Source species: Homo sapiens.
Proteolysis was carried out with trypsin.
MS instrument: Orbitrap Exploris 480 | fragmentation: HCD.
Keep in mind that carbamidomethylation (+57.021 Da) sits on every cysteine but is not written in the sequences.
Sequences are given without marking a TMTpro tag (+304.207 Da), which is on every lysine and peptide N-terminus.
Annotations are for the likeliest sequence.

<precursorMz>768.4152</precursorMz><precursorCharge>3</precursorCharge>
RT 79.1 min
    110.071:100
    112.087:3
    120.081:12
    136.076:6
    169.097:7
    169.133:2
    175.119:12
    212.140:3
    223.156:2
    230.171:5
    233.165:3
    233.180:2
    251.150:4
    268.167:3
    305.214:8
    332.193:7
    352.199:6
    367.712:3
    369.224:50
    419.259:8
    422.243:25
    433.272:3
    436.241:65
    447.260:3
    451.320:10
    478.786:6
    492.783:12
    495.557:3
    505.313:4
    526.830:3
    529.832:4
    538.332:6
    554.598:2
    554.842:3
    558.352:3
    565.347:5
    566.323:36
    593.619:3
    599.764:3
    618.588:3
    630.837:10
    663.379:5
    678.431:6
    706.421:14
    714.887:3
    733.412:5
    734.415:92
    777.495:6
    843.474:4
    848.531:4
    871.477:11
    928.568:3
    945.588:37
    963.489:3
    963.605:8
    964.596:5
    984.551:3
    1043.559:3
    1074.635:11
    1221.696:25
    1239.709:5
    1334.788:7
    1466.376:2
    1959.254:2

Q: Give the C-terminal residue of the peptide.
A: Residue: arginine (R).

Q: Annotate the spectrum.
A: 175.12 y1; 369.22 y3; 1043.56 y9; 419.26 b1; 566.32 b2; 663.38 b3; 734.42 b4; 871.48 b5; 436.24 b5++; 984.55 b6; 492.78 b6++; 630.84 b8++; 714.89 b10++; 352.20 y3-NH3; 565.35 y5-H3PO4; 678.43 y6-H3PO4; 777.50 y7-H3PO4; 848.53 y8-H3PO4; 945.59 y9-H3PO4; 1074.64 y10-H3PO4; 1221.70 y11-H3PO4; 1334.79 y12-H3PO4; 538.33 a2; 706.42 a4; 843.47 a5; 169.10 int PA; 223.16 int HI-CO; 251.15 int HI; 268.17 int PAV; 110.07 imm(H); 112.09 imm(R-NH3); 120.08 imm(F); 305.21 cleaved tag

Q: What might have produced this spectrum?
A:
1) NFPAHIFEPAVLLT(ph)PPR 99%